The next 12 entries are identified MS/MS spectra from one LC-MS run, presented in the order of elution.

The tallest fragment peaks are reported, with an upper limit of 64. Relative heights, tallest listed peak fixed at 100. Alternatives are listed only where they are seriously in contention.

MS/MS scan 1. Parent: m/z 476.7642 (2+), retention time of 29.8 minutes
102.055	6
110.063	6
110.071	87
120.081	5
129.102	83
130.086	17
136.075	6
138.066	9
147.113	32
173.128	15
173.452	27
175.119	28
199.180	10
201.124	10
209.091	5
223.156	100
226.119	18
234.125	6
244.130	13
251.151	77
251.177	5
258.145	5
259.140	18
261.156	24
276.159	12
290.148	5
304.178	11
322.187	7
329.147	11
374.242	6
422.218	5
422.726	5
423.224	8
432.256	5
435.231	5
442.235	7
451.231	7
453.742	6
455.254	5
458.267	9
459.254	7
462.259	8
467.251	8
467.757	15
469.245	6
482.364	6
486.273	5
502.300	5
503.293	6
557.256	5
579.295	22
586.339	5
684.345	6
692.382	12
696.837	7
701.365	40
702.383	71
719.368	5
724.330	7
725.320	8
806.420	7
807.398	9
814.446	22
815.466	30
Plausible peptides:
  HIAEQLNK [very high, 99%]
Theoretical neutral mass: 951.5138 Da | Bond coverage: 7 of 7 | Residues the ladder does not order: none
Identified fragments:
102.055	6	E immonium
110.063	6	unknown
110.071	87	H immonium
120.081	5	unknown
129.102	83	y1-H2O+
130.086	17	y1-NH3+
136.075	6	unknown
138.066	9	unknown
147.113	32	y1+
173.128	15	unknown
173.452	27	unknown
175.119	28	unknown
199.180	10	unknown
201.124	10	unknown
209.091	5	unknown
223.156	100	a2+
226.119	18	b4++
234.125	6	unknown
244.130	13	y2-NH3+
251.151	77	b2+
251.177	5	unknown
258.145	5	unknown
259.140	18	unknown
261.156	24	y2+
276.159	12	unknown
290.148	5	b5++
304.178	11	b3-H2O+
322.187	7	b3+
329.147	11	internal AEQ
374.242	6	y3+
422.218	5	unknown
422.726	5	unknown
423.224	8	unknown
432.256	5	unknown
435.231	5	unknown
442.235	7	unknown
451.231	7	b4+
453.742	6	unknown
455.254	5	unknown
458.267	9	unknown
459.254	7	unknown
462.259	8	unknown
467.251	8	unknown
467.757	15	precursor-H2O++
469.245	6	unknown
482.364	6	unknown
486.273	5	unknown
502.300	5	y4+
503.293	6	unknown
557.256	5	unknown
579.295	22	b5+
586.339	5	unknown
684.345	6	unknown
692.382	12	b6+
696.837	7	unknown
701.365	40	unknown
702.383	71	y6+
719.368	5	unknown
724.330	7	unknown
725.320	8	unknown
806.420	7	b7+
807.398	9	unknown
814.446	22	unknown
815.466	30	y7+

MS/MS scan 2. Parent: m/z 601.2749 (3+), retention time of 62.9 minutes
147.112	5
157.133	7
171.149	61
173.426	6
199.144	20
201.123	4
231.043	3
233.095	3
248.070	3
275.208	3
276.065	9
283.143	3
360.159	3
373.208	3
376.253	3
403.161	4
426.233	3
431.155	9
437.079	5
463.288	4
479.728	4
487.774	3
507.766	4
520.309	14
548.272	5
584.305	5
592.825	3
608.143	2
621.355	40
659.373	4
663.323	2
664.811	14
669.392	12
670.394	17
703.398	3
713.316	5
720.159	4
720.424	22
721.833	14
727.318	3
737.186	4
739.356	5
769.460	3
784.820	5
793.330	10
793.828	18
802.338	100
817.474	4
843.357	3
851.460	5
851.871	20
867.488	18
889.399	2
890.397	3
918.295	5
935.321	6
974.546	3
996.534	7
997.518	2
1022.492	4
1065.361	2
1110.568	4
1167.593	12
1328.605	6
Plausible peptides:
  VVC[+58.0055]NC[+58.0055]GNEFVTGSTKK [high, 90%]
Identified fragments:
147.112	5	y1+
157.133	7	unknown
171.149	61	a2+
173.426	6	unknown
199.144	20	b2+
201.123	4	internal VT
231.043	3	unknown
233.095	3	unknown
248.070	3	internal C[+58.0055]N-CO
275.208	3	y2+
276.065	9	internal C[+58.0055]N
283.143	3	unknown
360.159	3	b3+
373.208	3	unknown
376.253	3	y3+
403.161	4	unknown
426.233	3	unknown
431.155	9	unknown
437.079	5	internal C[+58.0055]NC[+58.0055]
463.288	4	y4+
479.728	4	unknown
487.774	3	unknown
507.766	4	unknown
520.309	14	y5+
548.272	5	unknown
584.305	5	y11++
592.825	3	unknown
608.143	2	unknown
621.355	40	y6+
659.373	4	unknown
663.323	2	unknown
664.811	14	y12++
669.392	12	unknown
670.394	17	unknown
703.398	3	y7-NH3+
713.316	5	y13-NH3++
720.159	4	unknown
720.424	22	y7+
721.833	14	y13++
727.318	3	unknown
737.186	4	unknown
739.356	5	unknown
769.460	3	unknown
784.820	5	unknown
793.330	10	y14-H2O++
793.828	18	y14-NH3++
802.338	100	y14++
817.474	4	unknown
843.357	3	y15-NH3++
851.460	5	unknown
851.871	20	y15++
867.488	18	y8+
889.399	2	unknown
890.397	3	unknown
918.295	5	b8-NH3+
935.321	6	b8+
974.546	3	unknown
996.534	7	y9+
997.518	2	unknown
1022.492	4	unknown
1065.361	2	b9-NH3+
1110.568	4	y10+
1167.593	12	y11+
1328.605	6	y12+

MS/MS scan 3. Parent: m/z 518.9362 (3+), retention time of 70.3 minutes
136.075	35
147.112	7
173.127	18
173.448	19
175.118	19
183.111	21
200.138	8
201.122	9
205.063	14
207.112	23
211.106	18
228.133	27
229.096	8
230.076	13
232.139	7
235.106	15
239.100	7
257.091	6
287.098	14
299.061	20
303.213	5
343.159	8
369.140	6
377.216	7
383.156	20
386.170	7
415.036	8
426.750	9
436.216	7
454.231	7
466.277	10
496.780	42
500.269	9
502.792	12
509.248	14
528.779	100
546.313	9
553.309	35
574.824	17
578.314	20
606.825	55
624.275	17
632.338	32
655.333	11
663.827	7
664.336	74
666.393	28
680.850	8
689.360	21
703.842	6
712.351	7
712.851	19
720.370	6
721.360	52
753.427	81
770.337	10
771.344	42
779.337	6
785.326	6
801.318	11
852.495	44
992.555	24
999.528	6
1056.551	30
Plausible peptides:
  LNDGVGM(+15.99)VSLSYKR [very high, 99%]
Theoretical neutral mass: 1553.7872 Da | Bond coverage: 13 of 13 | Residues the ladder does not order: none
Identified fragments:
136.075	35	Y immonium
147.112	7	unknown
173.127	18	internal SL-CO
173.448	19	unknown
175.118	19	y1+
183.111	21	internal SL-H2O
200.138	8	a2+
201.122	9	internal SL
205.063	14	internal GM(+15.99)
207.112	23	unknown
211.106	18	b2-NH3+
228.133	27	b2+
229.096	8	unknown
230.076	13	internal ND
232.139	7	unknown
235.106	15	unknown
239.100	7	unknown
257.091	6	unknown
287.098	14	internal NDG
299.061	20	unknown
303.213	5	y2+
343.159	8	b3+
369.140	6	unknown
377.216	7	y6++
383.156	20	b4-NH3+
386.170	7	internal NDGV
415.036	8	unknown
426.750	9	y7++
436.216	7	unknown
454.231	7	unknown
466.277	10	y3+
496.780	42	y9-CH4SO++
500.269	9	y8++
502.792	12	unknown
509.248	14	unknown
528.779	100	y9++
546.313	9	y10-CH4SO++
553.309	35	y4+
574.824	17	y11-CH4SO++
578.314	20	y10++
606.825	55	y11++
624.275	17	unknown
632.338	32	y12-CH4SO++
655.333	11	y12-H2O++
663.827	7	unknown
664.336	74	y12++
666.393	28	y5+
680.850	8	unknown
689.360	21	y13-CH4SO++
703.842	6	unknown
712.351	7	y13-H2O++
712.851	19	y13-NH3++
720.370	6	unknown
721.360	52	y13++
753.427	81	y6+
770.337	10	unknown
771.344	42	unknown
779.337	6	unknown
785.326	6	unknown
801.318	11	unknown
852.495	44	y7+
992.555	24	y9-CH4SO+
999.528	6	y8+
1056.551	30	y9+

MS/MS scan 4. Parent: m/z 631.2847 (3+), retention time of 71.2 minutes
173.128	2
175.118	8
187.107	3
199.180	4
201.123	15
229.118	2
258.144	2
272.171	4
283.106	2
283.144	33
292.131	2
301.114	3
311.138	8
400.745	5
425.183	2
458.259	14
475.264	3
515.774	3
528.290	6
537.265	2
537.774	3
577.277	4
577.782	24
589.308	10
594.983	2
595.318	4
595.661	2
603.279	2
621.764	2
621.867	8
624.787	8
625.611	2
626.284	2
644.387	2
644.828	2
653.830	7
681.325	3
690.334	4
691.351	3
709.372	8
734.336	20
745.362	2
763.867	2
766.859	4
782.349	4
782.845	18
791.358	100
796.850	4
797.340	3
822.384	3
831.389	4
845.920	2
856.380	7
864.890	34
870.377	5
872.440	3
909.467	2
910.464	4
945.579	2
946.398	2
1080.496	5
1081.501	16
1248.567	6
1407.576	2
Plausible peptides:
  YFNC[+58.0055]EFDDRGNIGKR [high, 90%]
Identified fragments:
173.128	2	unknown
175.118	8	y1+
187.107	3	unknown
199.180	4	unknown
201.123	15	unknown
229.118	2	unknown
258.144	2	unknown
272.171	4	unknown
283.106	2	unknown
283.144	33	a2+
292.131	2	unknown
301.114	3	unknown
311.138	8	b2+
400.745	5	y7++
425.183	2	b3+
458.259	14	y8++
475.264	3	unknown
515.774	3	y9++
528.290	6	unknown
537.265	2	unknown
537.774	3	unknown
577.277	4	unknown
577.782	24	unknown
589.308	10	y10++
594.983	2	unknown
595.318	4	unknown
595.661	2	unknown
603.279	2	unknown
621.764	2	unknown
621.867	8	unknown
624.787	8	unknown
625.611	2	precursor-NH3+++
626.284	2	unknown
644.387	2	y6+
644.828	2	y11-H2O++
653.830	7	y11++
681.325	3	unknown
690.334	4	unknown
691.351	3	unknown
709.372	8	unknown
734.336	20	y12++
745.362	2	unknown
763.867	2	unknown
766.859	4	unknown
782.349	4	y13-H2O++
782.845	18	y13-NH3++
791.358	100	y13++
796.850	4	unknown
797.340	3	unknown
822.384	3	unknown
831.389	4	unknown
845.920	2	unknown
856.380	7	y14-NH3++
864.890	34	y14++
870.377	5	unknown
872.440	3	unknown
909.467	2	unknown
910.464	4	unknown
945.579	2	unknown
946.398	2	unknown
1080.496	5	unknown
1081.501	16	unknown
1248.567	6	unknown
1407.576	2	unknown

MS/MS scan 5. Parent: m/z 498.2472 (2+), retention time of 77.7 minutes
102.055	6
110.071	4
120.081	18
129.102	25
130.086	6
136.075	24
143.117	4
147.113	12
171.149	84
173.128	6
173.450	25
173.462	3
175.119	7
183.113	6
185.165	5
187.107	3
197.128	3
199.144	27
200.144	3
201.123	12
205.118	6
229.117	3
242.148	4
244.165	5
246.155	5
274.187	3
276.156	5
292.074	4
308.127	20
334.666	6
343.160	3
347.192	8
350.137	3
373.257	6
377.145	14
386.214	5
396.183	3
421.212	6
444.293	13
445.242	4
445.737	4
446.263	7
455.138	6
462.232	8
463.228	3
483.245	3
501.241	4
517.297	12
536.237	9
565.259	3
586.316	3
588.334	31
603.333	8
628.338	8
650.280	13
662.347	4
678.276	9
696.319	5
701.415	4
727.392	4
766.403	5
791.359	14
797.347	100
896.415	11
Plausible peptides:
  VVFNDIC[+58.0055]K [high, 90%]
Identified fragments:
102.055	6	unknown
110.071	4	unknown
120.081	18	F immonium
129.102	25	y1-H2O+
130.086	6	y1-NH3+
136.075	24	unknown
143.117	4	unknown
147.113	12	y1+
171.149	84	a2+
173.128	6	unknown
173.450	25	unknown
173.462	3	unknown
175.119	7	unknown
183.113	6	unknown
185.165	5	unknown
187.107	3	unknown
197.128	3	unknown
199.144	27	b2+
200.144	3	unknown
201.123	12	internal DI-CO
205.118	6	unknown
229.117	3	internal DI
242.148	4	unknown
244.165	5	unknown
246.155	5	unknown
274.187	3	unknown
276.156	5	unknown
292.074	4	unknown
308.127	20	y2+
334.666	6	unknown
343.160	3	internal NDI
347.192	8	unknown
350.137	3	unknown
373.257	6	unknown
377.145	14	internal FND
386.214	5	unknown
396.183	3	unknown
421.212	6	y3+
444.293	13	unknown
445.242	4	unknown
445.737	4	unknown
446.263	7	unknown
455.138	6	unknown
462.232	8	unknown
463.228	3	unknown
483.245	3	unknown
501.241	4	unknown
517.297	12	unknown
536.237	9	y4+
565.259	3	unknown
586.316	3	unknown
588.334	31	unknown
603.333	8	unknown
628.338	8	unknown
650.280	13	y5+
662.347	4	unknown
678.276	9	unknown
696.319	5	unknown
701.415	4	unknown
727.392	4	unknown
766.403	5	unknown
791.359	14	unknown
797.347	100	y6+
896.415	11	y7+

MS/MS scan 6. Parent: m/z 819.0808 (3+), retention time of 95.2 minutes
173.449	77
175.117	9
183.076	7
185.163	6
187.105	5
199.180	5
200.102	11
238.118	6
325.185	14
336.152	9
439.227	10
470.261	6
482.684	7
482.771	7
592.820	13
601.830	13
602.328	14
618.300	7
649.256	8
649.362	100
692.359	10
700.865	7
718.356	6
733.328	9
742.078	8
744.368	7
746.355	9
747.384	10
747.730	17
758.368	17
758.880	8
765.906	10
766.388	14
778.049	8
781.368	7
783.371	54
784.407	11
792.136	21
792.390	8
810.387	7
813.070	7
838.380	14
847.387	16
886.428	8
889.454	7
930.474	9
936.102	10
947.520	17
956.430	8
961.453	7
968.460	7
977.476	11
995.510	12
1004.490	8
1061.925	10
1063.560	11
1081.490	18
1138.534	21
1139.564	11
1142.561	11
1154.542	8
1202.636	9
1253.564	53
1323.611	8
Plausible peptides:
  TAYLSRPYADDPGTQGIPIYTR [high, 90%]
Theoretical neutral mass: 2454.2179 Da | Bond coverage: 9 of 21 | Residues the ladder does not order: T1-Y3, L4-R6, P7-D10, P12-T14, Q15-G16, P18-I19, Y20-T21
Identified fragments:
173.449	77	unknown
175.117	9	y1+
183.076	7	unknown
185.163	6	unknown
187.105	5	unknown
199.180	5	unknown
200.102	11	unknown
238.118	6	unknown
325.185	14	y5++
336.152	9	b3+
439.227	10	y3+
470.261	6	unknown
482.684	7	unknown
482.771	7	unknown
592.820	13	y11-H2O++
601.830	13	y11++
602.328	14	y11++ isotope
618.300	7	unknown
649.256	8	unknown
649.362	100	y5+
692.359	10	b6+
700.865	7	unknown
718.356	6	unknown
733.328	9	unknown
742.078	8	unknown
744.368	7	unknown
746.355	9	unknown
747.384	10	unknown
747.730	17	unknown
758.368	17	unknown
758.880	8	unknown
765.906	10	unknown
766.388	14	unknown
778.049	8	unknown
781.368	7	unknown
783.371	54	unknown
784.407	11	unknown
792.136	21	unknown
792.390	8	unknown
810.387	7	unknown
813.070	7	precursor-H2O+++
838.380	14	b16-H2O++
847.387	16	b16++
886.428	8	unknown
889.454	7	unknown
930.474	9	unknown
936.102	10	unknown
947.520	17	y8+
956.430	8	unknown
961.453	7	unknown
968.460	7	unknown
977.476	11	unknown
995.510	12	unknown
1004.490	8	unknown
1061.925	10	unknown
1063.560	11	unknown
1081.490	18	unknown
1138.534	21	b10+
1139.564	11	unknown
1142.561	11	unknown
1154.542	8	unknown
1202.636	9	y11+
1253.564	53	b11+
1323.611	8	unknown

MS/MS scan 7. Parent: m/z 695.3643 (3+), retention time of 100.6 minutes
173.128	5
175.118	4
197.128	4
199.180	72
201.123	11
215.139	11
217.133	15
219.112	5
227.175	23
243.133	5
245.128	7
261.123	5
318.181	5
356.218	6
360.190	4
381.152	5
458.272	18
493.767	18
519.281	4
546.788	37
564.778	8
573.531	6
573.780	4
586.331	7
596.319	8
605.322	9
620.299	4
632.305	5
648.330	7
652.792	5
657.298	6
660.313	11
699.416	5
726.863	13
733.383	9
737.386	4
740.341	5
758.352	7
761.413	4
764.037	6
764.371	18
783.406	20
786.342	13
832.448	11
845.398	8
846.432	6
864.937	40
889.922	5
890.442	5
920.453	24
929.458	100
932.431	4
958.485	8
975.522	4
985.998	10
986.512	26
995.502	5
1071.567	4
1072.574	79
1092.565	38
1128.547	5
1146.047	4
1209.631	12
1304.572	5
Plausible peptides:
  LIEYINEHPEFIQPVSR [very high, 99%]
Theoretical neutral mass: 2083.0738 Da | Bond coverage: 12 of 16 | Residues the ladder does not order: N6-E7, E10-F11, P14-S16
Identified fragments:
173.128	5	unknown
175.118	4	y1+
197.128	4	internal PV
199.180	72	a2+
201.123	11	unknown
215.139	11	internal IE-CO
217.133	15	unknown
219.112	5	unknown
227.175	23	b2+
243.133	5	internal IE
245.128	7	unknown
261.123	5	unknown
318.181	5	unknown
356.218	6	b3+
360.190	4	unknown
381.152	5	internal NEH
458.272	18	y4+
493.767	18	unknown
519.281	4	b4+
546.788	37	unknown
564.778	8	unknown
573.531	6	unknown
573.780	4	unknown
586.331	7	y5+
596.319	8	y10-H2O++
605.322	9	y10++
620.299	4	unknown
632.305	5	unknown
648.330	7	unknown
652.792	5	unknown
657.298	6	unknown
660.313	11	unknown
699.416	5	y6+
726.863	13	y12++
733.383	9	unknown
737.386	4	unknown
740.341	5	unknown
758.352	7	unknown
761.413	4	unknown
764.037	6	unknown
764.371	18	unknown
783.406	20	y13++
786.342	13	unknown
832.448	11	unknown
845.398	8	unknown
846.432	6	unknown
864.937	40	y14++
889.922	5	unknown
890.442	5	unknown
920.453	24	y15-H2O++
929.458	100	y15++
932.431	4	unknown
958.485	8	unknown
975.522	4	y8+
985.998	10	y16++
986.512	26	unknown
995.502	5	unknown
1071.567	4	unknown
1072.574	79	y9+
1092.565	38	unknown
1128.547	5	unknown
1146.047	4	unknown
1209.631	12	y10+
1304.572	5	unknown

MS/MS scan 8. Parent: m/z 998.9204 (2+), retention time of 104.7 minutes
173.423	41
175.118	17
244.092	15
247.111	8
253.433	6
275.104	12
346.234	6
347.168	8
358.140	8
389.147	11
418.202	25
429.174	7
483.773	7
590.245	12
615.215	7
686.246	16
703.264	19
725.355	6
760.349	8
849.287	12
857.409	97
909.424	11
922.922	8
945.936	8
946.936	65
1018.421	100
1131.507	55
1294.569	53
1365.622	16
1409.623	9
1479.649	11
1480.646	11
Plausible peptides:
  C[+58.0055]LNENAYIC[+58.0055]PGLGDAGDR [high, 90%]
Identified fragments:
173.423	41	unknown
175.118	17	y1+
244.092	15	internal NE
247.111	8	a2+
253.433	6	unknown
275.104	12	b2+
346.234	6	unknown
347.168	8	y3+
358.140	8	unknown
389.147	11	b3+
418.202	25	y4+
429.174	7	internal NENA
483.773	7	unknown
590.245	12	y6+
615.215	7	unknown
686.246	16	b6-NH3+
703.264	19	b6+
725.355	6	unknown
760.349	8	y8+
849.287	12	unknown
857.409	97	y9+
909.424	11	unknown
922.922	8	unknown
945.936	8	unknown
946.936	65	unknown
1018.421	100	y10+
1131.507	55	y11+
1294.569	53	y12+
1365.622	16	unknown
1409.623	9	unknown
1479.649	11	y14+
1480.646	11	y14+ isotope

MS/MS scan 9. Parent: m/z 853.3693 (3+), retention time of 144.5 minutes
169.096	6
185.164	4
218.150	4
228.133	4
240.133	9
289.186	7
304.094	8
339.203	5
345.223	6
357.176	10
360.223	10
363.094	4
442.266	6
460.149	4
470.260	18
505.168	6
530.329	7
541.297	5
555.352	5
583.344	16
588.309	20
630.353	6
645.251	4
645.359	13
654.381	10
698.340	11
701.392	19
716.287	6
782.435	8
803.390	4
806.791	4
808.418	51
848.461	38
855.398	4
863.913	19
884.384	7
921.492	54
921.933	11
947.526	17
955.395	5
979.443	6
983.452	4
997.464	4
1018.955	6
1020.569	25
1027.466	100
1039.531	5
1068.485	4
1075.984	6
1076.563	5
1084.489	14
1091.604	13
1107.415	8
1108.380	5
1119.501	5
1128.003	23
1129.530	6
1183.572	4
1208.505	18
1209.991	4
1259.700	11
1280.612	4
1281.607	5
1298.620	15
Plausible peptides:
  AAC[+58.0055]SNPDDC[+58.0055]RDFAEVFLNELGR [high, 90%]
Identified fragments:
169.096	6	unknown
185.164	4	unknown
218.150	4	unknown
228.133	4	unknown
240.133	9	unknown
289.186	7	unknown
304.094	8	b3+
339.203	5	unknown
345.223	6	y3+
357.176	10	unknown
360.223	10	unknown
363.094	4	internal C[+58.0055]SN
442.266	6	unknown
460.149	4	internal C[+58.0055]SNP
470.260	18	unknown
505.168	6	b5+
530.329	7	unknown
541.297	5	unknown
555.352	5	unknown
583.344	16	unknown
588.309	20	y5+
630.353	6	unknown
645.251	4	unknown
645.359	13	unknown
654.381	10	unknown
698.340	11	unknown
701.392	19	y6+
716.287	6	unknown
782.435	8	unknown
803.390	4	unknown
806.791	4	unknown
808.418	51	unknown
848.461	38	y7+
855.398	4	y14-NH3++
863.913	19	y14++
884.384	7	unknown
921.492	54	unknown
921.933	11	unknown
947.526	17	y8+
955.395	5	unknown
979.443	6	unknown
983.452	4	unknown
997.464	4	unknown
1018.955	6	y17-NH3++
1020.569	25	unknown
1027.466	100	y17++
1039.531	5	unknown
1068.485	4	unknown
1075.984	6	y18-NH3++
1076.563	5	y9+
1084.489	14	y18++
1091.604	13	unknown
1107.415	8	unknown
1108.380	5	unknown
1119.501	5	y19-NH3++
1128.003	23	y19++
1129.530	6	unknown
1183.572	4	unknown
1208.505	18	y20++
1209.991	4	unknown
1259.700	11	unknown
1280.612	4	unknown
1281.607	5	unknown
1298.620	15	unknown
Apparently also in the isolation window: AGVEIIAQQEGSDPAAVIYDAVAAAK, charge 3, m/z 853.11; its peaks: y2+ 218.150, b3+ 228.133, y3+ 289.186, b4+ 357.176, y4+ 360.223, b5+ 470.260, y6+ 530.329, b6+ 583.344, y7+ 645.359, b7+ 654.381, b8+ 782.435, y8+ 808.418, y10+ 1020.569, y11+ 1091.604, y13+ 1259.700, b13+ 1298.620

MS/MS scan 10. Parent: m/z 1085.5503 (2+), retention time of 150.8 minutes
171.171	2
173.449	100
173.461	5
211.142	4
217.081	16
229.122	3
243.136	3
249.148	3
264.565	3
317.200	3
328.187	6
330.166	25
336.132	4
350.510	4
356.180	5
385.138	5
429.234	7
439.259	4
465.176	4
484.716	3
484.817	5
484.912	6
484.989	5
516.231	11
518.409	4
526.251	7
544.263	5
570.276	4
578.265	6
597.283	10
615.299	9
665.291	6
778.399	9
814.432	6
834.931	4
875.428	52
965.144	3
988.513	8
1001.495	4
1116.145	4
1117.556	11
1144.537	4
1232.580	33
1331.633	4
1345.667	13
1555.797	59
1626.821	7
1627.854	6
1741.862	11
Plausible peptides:
  SELVDAPLIDELPLSLEC[+58.0055]R [high, 90%]
Identified fragments:
171.171	2	unknown
173.449	100	unknown
173.461	5	unknown
211.142	4	internal PL
217.081	16	b2+
229.122	3	unknown
243.136	3	unknown
249.148	3	unknown
264.565	3	unknown
317.200	3	unknown
328.187	6	internal LVD
330.166	25	b3+
336.132	4	y2+
350.510	4	unknown
356.180	5	unknown
385.138	5	unknown
429.234	7	b4+
439.259	4	unknown
465.176	4	y3+
484.716	3	unknown
484.817	5	unknown
484.912	6	unknown
484.989	5	unknown
516.231	11	unknown
518.409	4	unknown
526.251	7	b5-H2O+
544.263	5	b5+
570.276	4	unknown
578.265	6	y4+
597.283	10	b6-H2O+
615.299	9	b6+
665.291	6	y5+
778.399	9	y13++
814.432	6	unknown
834.931	4	unknown
875.428	52	y7+
965.144	3	unknown
988.513	8	y8+
1001.495	4	unknown
1116.145	4	unknown
1117.556	11	y9+
1144.537	4	unknown
1232.580	33	y10+
1331.633	4	unknown
1345.667	13	y11+
1555.797	59	y13+
1626.821	7	y14+
1627.854	6	unknown
1741.862	11	y15+

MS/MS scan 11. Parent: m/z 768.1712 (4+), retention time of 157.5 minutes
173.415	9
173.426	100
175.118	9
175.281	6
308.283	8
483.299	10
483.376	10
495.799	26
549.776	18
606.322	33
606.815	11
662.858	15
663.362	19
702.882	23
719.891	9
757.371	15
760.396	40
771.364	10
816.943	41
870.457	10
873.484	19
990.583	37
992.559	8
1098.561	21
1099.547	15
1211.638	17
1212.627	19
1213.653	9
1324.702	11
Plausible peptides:
  LAEEKGEPPFLILLDGIEDPHNLGAIIR [high, 90%]
Theoretical neutral mass: 3068.6546 Da | Bond coverage: 9 of 27 | Residues the ladder does not order: L1-E7, P8-F10, G16-D19, P20-I27
Identified fragments:
173.415	9	unknown
173.426	100	unknown
175.118	9	y1+
175.281	6	unknown
308.283	8	unknown
483.299	10	unknown
483.376	10	unknown
495.799	26	y9++
549.776	18	b10++
606.322	33	b11++
606.815	11	unknown
662.858	15	b12++
663.362	19	b12++ isotope
702.882	23	y13++
719.891	9	unknown
757.371	15	b7+
760.396	40	y14++
771.364	10	unknown
816.943	41	y15++
870.457	10	unknown
873.484	19	y16++
990.583	37	y9+
992.559	8	unknown
1098.561	21	b10+
1099.547	15	unknown
1211.638	17	b11+
1212.627	19	unknown
1213.653	9	unknown
1324.702	11	b12+

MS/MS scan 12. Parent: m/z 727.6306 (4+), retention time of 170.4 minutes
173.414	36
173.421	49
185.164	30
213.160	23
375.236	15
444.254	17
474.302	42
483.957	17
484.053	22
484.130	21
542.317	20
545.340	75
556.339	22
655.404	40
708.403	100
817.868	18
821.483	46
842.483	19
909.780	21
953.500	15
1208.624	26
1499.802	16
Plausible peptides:
  VLTDLLPVLEAQEDYSNDALYAVLSR [high, 90%]
Theoretical neutral mass: 2906.4913 Da | Bond coverage: 9 of 25 | Residues the ladder does not order: V1-L2, T3-L5, P7-Y15, S16-A19, L24-R26
Identified fragments:
173.414	36	unknown
173.421	49	unknown
185.164	30	a2+
213.160	23	b2+
375.236	15	y3+
444.254	17	unknown
474.302	42	y4+
483.957	17	unknown
484.053	22	unknown
484.130	21	unknown
542.317	20	b5+
545.340	75	y5+
556.339	22	unknown
655.404	40	b6+
708.403	100	y6+
817.868	18	unknown
821.483	46	y7+
842.483	19	unknown
909.780	21	unknown
953.500	15	unknown
1208.624	26	y11+
1499.802	16	unknown

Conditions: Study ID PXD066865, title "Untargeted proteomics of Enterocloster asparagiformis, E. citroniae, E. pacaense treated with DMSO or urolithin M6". Recorded for this sample: material: cell lysate; treatment: vehicle (DMSO); time: 4 h. Digest: trypsin. Measurements were performed with Orbitrap Fusion as the instrument.